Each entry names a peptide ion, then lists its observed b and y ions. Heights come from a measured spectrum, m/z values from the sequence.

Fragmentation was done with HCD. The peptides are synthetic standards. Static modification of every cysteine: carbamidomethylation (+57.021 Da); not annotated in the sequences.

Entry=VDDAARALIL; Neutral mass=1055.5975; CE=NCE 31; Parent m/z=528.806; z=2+
812.43 <100> [b8] 842.51 <61> [y8] 957.54 <40> [y9] 925.51 <37> [b9] 215.10 <36> [b2] 132.10 <34> [y1] 245.19 <29> [y2] 699.34 <25> [b7] 727.48 <21> [y7] 350.17 <19> [b7^2]
656.45 <19> [y6] 330.13 <17> [b3] 406.72 <13> [b8^2] 585.41 <7> [y5] 628.30 <6> [b6] 314.66 <2> [b6^2] 401.17 <2> [b4]

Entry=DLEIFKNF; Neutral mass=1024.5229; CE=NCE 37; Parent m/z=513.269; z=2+
229.12 <100> [b2] 408.22 <56> [y3] 358.16 <49> [b3] 555.29 <37> [y4] 166.09 <34> [y1] 280.13 <25> [y2] 668.38 <9> [y5] 797.42 <8> [y6] 471.24 <7> [b4] 860.45 <3> [b7]
278.15 <2> [y4^2]

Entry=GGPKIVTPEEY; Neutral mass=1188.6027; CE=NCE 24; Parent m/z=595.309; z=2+
653.40 <100> [b7] 182.08 <66> [y1] 537.22 <52> [y4] 879.49 <52> [b9] 552.35 <43> [b6] 1008.54 <35> [b10] 504.77 <27> [b10^2] 311.12 <22> [y2] 440.25 <19> [b9^2] 638.27 <19> [y5]
453.28 <10> [b5] 375.73 <5> [b8^2] 340.20 <4> [b4] 440.17 <2> [y3] 538.29 <2> [y9^2] 750.45 <2> [b8] 327.20 <1> [b7^2]

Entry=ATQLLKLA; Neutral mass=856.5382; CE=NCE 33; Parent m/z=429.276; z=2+
331.23 <100> [y3] 444.32 <52> [y4] 173.09 <49> [b2] 557.40 <39> [y5] 203.14 <33> [y2] 414.23 <30> [b4] 301.15 <26> [b3] 685.46 <15> [y6] 527.32 <11> [b5]

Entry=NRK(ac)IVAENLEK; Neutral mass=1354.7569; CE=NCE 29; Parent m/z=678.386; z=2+
1209.66 <100> [b10] 967.53 <99> [b8] 853.49 <68> [b7] 1080.62 <64> [b9] 147.11 <63> [y1] 653.41 <53> [b5] 276.16 <50> [y2] 540.81 <44> [b9^2] 484.27 <42> [b8^2] 724.45 <34> [b6]
503.28 <29> [y4] 554.34 <26> [b4] 703.36 <22> [y6] 389.24 <20> [y3] 427.25 <20> [b7^2] 802.43 <12> [y7] 632.33 <10> [y5] 915.51 <9> [y8] 1085.62 <9> [y9] 271.15 <8> [b2]
605.33 <8> [b10^2] 441.26 <7> [b3] 327.21 <3> [b5^2] 362.73 <3> [b6^2]

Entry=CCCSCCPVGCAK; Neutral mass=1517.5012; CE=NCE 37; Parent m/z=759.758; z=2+
435.20 <100> [y4] 631.32 <86> [y6] 321.07 <60> [b2] 218.15 <27> [y2] 378.18 <26> [y3] 481.10 <23> [b3] 791.35 <23> [y7] 1038.42 <18> [y9] 147.11 <16> [y1] 568.13 <13> [b4]
1198.45 <12> [y10] 534.27 <11> [y5] 951.38 <11> [y8] 728.16 <3> [b5] 888.19 <1> [b6] 1358.48 <1> [y11]

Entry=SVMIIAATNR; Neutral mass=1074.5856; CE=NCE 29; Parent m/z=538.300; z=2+
645.37 <100> [y6] 532.28 <68> [y5] 318.15 <49> [b3] 758.45 <39> [y7] 889.49 <38> [y8] 187.11 <35> [b2] 461.25 <25> [y4] 431.23 <16> [b4] 390.21 <7> [y3] 175.12 <6> [y1]
289.16 <3> [y2] 323.19 <3> [y6^2] 445.25 <3> [y8^2] 544.32 <2> [b5]

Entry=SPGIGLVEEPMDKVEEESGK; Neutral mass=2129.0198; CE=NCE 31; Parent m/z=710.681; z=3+
888.42 <100> [y16^2] 242.11 <96> [b3] 1248.58 <60> [y11] 624.79 <59> [y11^2] 973.47 <38> [y18^2] 803.37 <33> [y14^2] 185.09 <30> [b2] 678.29 <26> [y6] 753.84 <26> [y13^2] 291.17 <24> [y3]
777.36 <24> [y7] 355.20 <23> [b4] 147.11 <22> [y1] 204.13 <18> [y2] 859.91 <18> [y15^2] 882.46 <17> [b9] 689.31 <16> [y12^2] 905.46 <16> [y8] 1020.48 <16> [y9] 549.25 <12> [y5]
1506.66 <12> [y13] 420.21 <10> [y4] 525.30 <10> [b6] 944.96 <10> [y17^2] 624.37 <7> [b7] 753.41 <7> [b8] 1151.52 <7> [y10] 1377.62 <7> [y12] 453.23 <5> [y8^2] 412.22 <4> [b5]

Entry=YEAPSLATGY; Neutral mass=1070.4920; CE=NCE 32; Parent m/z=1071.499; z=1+
708.36 <100> [y7] 364.15 <96> [b3] 293.11 <69> [b2] 661.32 <50> [b6] 340.15 <36> [y3] 732.36 <34> [b7] 779.39 <26> [y8] 524.27 <23> [y5] 890.43 <14> [b9] 182.08 <12> [y1]

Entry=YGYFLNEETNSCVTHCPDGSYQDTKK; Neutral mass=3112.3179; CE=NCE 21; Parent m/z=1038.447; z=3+
1235.52 <100> [y21^2] 1113.97 <47> [y19^2] 1292.06 <47> [y22^2] 1178.49 <42> [y20^2] 1049.45 <37> [y18^2] 1365.59 <32> [y23^2] 384.16 <26> [b3] 644.31 <21> [b5] 926.46 <21> [y8] 988.40 <21> [b16^2]
531.22 <16> [b4] 998.93 <16> [y17^2] 1094.44 <16> [b18^2] 1138.54 <16> [y10] 376.26 <11> [y3] 1016.44 <11> [b8] 1369.54 <11> [b23^2] 221.09 <5> [b2] 649.79 <5> [y11^2] 768.84 <5> [y13^2]
887.39 <5> [b7] 898.39 <5> [y15^2] 941.91 <5> [y16^2] 1298.57 <5> [y11]

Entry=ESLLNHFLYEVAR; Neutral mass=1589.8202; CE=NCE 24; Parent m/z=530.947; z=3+
637.33 <100> [y5] 574.80 <94> [y9^2] 631.34 <85> [y10^2] 474.27 <72> [y4] 687.88 <44> [y11^2] 345.22 <39> [y3] 319.17 <25> [y5^2] 517.77 <25> [y8^2] 750.41 <16> [y6] 731.40 <15> [y12^2]
897.48 <13> [y7] 246.16 <12> [y2] 175.12 <7> [y1] 217.08 <6> [b2] 330.17 <3> [b3] 173.12 <2> [y3^2] 237.64 <2> [y4^2] 841.42 <2> [b7] 954.50 <2> [b8] 1034.54 <1> [y8]

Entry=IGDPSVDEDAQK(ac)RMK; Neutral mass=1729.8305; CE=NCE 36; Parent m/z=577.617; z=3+
723.36 <100> [y12^2] 1162.55 <48> [y9] 674.83 <36> [y11^2] 803.46 <29> [y6] 631.31 <24> [y10^2] 1047.53 <23> [y8] 581.78 <21> [y9^2] 918.48 <19> [y7] 286.14 <16> [b3] 604.36 <13> [y4]
1348.65 <13> [y11] 171.11 <12> [b2] 524.27 <12> [y8^2] 1261.62 <12> [y10] 732.42 <11> [y5] 402.23 <10> [y6^2] 809.38 <10> [y14^2] 434.25 <8> [y3] 147.11 <5> [y1] 459.74 <5> [y7^2]
278.15 <1> [y2] 1445.71 <1> [y12]